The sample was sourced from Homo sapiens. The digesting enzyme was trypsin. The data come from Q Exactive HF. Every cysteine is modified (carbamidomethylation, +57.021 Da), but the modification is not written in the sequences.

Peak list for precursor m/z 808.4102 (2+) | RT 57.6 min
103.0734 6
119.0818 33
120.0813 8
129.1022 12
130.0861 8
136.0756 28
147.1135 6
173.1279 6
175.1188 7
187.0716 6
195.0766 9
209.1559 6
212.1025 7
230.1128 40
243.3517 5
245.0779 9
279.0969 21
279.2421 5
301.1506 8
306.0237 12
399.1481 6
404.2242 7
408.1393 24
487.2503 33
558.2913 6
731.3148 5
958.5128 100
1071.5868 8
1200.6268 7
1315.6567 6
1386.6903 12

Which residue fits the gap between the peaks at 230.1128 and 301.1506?
The peaks are 71.0378 apart, matching alanine (A) with residue mass 71.0371.

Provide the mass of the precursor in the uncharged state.
First m/z − 1.00728, then × 2: 1614.806 Da.

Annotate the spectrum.
175.12,y1 +R
404.22,y4 +SAA
958.51,y9
1071.59,y10 +L
1200.63,y11 +E
1315.66,y12 +D
1386.69,y13 +A
230.11,b2 +TQ
301.15,b3 +A
212.10,b2-H2O
399.15,b4-NH3
187.07,internal AD
245.08,internal DE

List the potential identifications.
TQADELPACLLSAAR - firm, 99%

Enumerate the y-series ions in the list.
y1, y4, y9, y10, y11, y12 and y13.

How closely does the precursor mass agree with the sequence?
The calculated m/z is 808.4091, so the error is +1.4 ppm.

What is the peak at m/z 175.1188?
m/z 175.1188 is due to y1, that is, the last residue (R), charge 1+.

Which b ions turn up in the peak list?
b2 and b3.